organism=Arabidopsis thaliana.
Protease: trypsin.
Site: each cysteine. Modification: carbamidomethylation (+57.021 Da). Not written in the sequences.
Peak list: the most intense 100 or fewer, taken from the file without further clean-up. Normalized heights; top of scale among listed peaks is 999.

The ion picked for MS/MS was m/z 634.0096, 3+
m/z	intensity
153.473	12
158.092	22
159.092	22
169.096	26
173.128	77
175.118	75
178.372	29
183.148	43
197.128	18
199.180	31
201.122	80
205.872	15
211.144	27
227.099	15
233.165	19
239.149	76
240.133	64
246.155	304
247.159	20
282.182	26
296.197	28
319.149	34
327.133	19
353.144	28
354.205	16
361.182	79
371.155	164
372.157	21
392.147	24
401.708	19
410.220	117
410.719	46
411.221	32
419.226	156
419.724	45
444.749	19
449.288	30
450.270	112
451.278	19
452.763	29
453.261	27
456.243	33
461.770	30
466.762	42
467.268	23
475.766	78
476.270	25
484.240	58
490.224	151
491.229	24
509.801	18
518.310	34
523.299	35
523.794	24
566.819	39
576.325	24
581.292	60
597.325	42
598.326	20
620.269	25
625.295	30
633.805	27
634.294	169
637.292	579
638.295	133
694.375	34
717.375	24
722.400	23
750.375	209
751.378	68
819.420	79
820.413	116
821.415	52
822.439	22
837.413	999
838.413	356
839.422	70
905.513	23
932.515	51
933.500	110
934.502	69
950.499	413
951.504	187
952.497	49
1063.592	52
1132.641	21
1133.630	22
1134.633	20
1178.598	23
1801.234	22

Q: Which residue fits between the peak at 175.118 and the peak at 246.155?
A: The difference is 71.037, which corresponds to alanine (A), residue mass 71.037.

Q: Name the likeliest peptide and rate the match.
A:
1) QKPLPGTDIISLFEDAR, probability 99%

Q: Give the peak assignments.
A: 175.118 -> y1, 246.155 -> y2, 361.182 -> y3, 490.224 -> y4, 637.292 -> y5, 319.149 -> y5(2+), 750.375 -> y6, 837.413 -> y7, 950.499 -> y8, 1063.592 -> y9, 1178.598 -> y10, 717.375 -> y13(2+), 822.439 -> y15(2+), 419.226 -> b8(2+), 475.766 -> b9(2+), 158.092 -> y1-NH3, 620.269 -> y5-NH3, 581.292 -> y10-NH3(2+), 239.149 -> b2-H2O, 240.133 -> b2-NH3, 169.096 -> b3-NH3(2+), 449.288 -> b4-H2O, 450.270 -> b4-NH3, 819.420 -> b8-H2O, 820.413 -> b8-NH3, 410.220 -> b8-H2O(2+), 932.515 -> b9-H2O, 933.500 -> b9-NH3, 466.762 -> b9-H2O(2+), 523.299 -> b10-H2O(2+), 1132.641 -> b11-H2O, 1133.630 -> b11-NH3, 566.819 -> b11-H2O(2+), 173.128 -> int IS-CO, 183.148 -> int PL-CO, 201.122 -> int IS, 211.144 -> int PL, 371.155 -> int PGTD, 484.240 -> int PGTDI, 597.325 -> int PGTDII, 247.159 -> y2+i, 372.157 -> int PGTD+i, 410.719 -> b8-H2O(2+)+i, 411.221 -> b8-H2O(2+)+2i, 419.724 -> b8(2+)+i, 467.268 -> b9-H2O(2+)+i, 476.270 -> b9(2+)+i, 491.229 -> y4+i, 598.326 -> int PGTDII+i, 638.295 -> y5+i, 751.378 -> y6+i, 821.415 -> b8-NH3+i, 838.413 -> y7+i, 839.422 -> y7+2i, 934.502 -> b9-NH3+i, 951.504 -> y8+i, 1134.633 -> b11-NH3+i